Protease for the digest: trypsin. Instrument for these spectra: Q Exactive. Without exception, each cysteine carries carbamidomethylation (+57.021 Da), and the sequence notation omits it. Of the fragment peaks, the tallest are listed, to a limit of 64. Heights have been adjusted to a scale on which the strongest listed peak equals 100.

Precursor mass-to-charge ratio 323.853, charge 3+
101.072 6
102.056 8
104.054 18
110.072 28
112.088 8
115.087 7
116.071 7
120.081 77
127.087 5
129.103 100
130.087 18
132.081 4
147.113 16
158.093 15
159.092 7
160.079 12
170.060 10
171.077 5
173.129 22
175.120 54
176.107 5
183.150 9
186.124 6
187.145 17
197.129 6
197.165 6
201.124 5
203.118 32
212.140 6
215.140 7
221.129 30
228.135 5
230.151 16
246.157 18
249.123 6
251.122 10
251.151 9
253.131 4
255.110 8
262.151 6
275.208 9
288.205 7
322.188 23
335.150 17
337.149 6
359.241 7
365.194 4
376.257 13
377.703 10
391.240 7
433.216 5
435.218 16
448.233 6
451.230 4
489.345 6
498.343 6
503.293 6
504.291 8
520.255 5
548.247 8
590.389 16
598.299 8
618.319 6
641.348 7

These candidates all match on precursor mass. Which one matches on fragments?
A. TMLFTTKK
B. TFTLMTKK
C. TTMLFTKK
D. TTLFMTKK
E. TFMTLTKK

(E)
Number of matched b and y ions: 3 for A, 4 for B, 3 for C, 3 for D and 6 for E.

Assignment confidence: confident, 99%
Peak annotations: y1+ = 147.113, y2+ = 275.208, y3+ = 376.257, y4+ = 489.345, y5+ = 590.389, b2+ = 249.123, y1-H2O+ = 129.103, y1-NH3+ = 130.087, a2+ = 221.129, M immonium = 104.054, F immonium = 120.081